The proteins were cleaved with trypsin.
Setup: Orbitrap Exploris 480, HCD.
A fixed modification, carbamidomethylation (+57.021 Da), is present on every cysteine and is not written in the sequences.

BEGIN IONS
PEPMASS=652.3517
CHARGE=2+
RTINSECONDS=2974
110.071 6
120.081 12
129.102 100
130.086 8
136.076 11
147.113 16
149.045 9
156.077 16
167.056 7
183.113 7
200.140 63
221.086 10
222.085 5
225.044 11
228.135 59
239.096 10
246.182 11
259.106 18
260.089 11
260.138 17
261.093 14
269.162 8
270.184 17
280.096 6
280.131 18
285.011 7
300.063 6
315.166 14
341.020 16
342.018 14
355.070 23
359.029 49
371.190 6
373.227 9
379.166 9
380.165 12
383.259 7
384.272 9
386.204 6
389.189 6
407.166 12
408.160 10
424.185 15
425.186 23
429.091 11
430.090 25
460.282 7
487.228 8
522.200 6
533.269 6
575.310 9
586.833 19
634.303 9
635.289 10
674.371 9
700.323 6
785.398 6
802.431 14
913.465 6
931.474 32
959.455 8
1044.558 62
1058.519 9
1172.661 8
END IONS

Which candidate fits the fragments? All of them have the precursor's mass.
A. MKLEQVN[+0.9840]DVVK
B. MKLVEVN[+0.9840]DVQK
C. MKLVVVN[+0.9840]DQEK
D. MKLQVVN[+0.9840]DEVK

A, sequence MKLEQVN[+0.9840]DVVK. The matched b and y ions number 14 for A, 7 for B, 7 for C and 9 for D.

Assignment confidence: 98%
Fragment assignments: 129.102 -> y1-H2O | 130.086 -> y1-NH3 | 147.113 -> y1 | 246.182 -> y2 | 260.138 -> b2 | 373.227 -> b3 | 460.282 -> y4 | 575.310 -> y5 | 586.833 -> y10++ | 674.371 -> y6 | 785.398 -> y7-NH3 | 802.431 -> y7 | 913.465 -> y8-H2O | 931.474 -> y8 | 959.455 -> b8 | 1044.558 -> y9 | 1058.519 -> b9 | 1172.661 -> y10